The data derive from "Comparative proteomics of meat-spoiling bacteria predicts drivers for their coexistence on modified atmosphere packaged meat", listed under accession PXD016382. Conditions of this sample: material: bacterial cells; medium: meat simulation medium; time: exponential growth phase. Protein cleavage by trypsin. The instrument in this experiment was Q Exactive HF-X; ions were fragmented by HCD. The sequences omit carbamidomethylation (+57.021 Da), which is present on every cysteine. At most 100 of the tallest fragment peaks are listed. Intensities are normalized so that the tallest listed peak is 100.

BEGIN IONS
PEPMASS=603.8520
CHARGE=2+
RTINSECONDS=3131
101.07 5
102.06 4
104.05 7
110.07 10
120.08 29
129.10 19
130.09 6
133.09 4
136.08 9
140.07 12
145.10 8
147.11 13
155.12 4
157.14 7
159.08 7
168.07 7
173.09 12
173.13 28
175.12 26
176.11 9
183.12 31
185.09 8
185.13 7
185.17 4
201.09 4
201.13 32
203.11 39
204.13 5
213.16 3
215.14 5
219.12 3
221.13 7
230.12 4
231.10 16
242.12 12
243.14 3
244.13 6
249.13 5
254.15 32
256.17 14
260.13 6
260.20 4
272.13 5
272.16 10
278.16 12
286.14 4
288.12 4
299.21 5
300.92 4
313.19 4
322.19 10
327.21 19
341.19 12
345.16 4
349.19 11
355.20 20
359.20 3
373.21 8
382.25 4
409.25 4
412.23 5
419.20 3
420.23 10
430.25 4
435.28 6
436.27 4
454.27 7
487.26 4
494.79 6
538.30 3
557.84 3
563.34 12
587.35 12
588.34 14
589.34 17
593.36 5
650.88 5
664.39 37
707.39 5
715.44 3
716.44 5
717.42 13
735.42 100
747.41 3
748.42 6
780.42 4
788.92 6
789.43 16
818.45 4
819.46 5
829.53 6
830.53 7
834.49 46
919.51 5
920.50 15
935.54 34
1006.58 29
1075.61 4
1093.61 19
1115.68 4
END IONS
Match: LSATVATQLFR (confidence 99%)
Modified residues: none; Molecular formula: C54H91N15O16; Calculated mass: 1205.6768 Da; Precursor error: +10.5 ppm; Explained intensity: 52%; Backbone bonds with an ion: 10 of 10; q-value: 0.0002; Protein: Spermidine/putrescine import ATP-binding protein PotA (potA, A0AAW9JMG4); Position in protein: 293-303; Protein's organism: Carnobacterium maltaromaticum; Precursor neutral mass: 1205.689 Da
Labelled peaks:
101.07,Q immonium
120.08,F immonium
145.10,internal AT-CO
159.08,internal SA
173.09,internal AT
173.13,a2
175.12,y1
183.12,b2-H2O
201.13,b2
230.12,internal TQ
242.12,internal SAT-H2O
254.15,b3-H2O
260.13,internal SAT
272.16,b3
322.19,y2
355.20,b4-H2O
359.20,internal SATV
373.21,b4
435.28,y3
454.27,b5-H2O
494.79,y9-H2O++
538.30,y10-H2O++
563.34,y4
664.39,y5
735.42,y6
834.49,y7
935.54,y8
1006.58,y9
1075.61,y10-H2O
1093.61,y10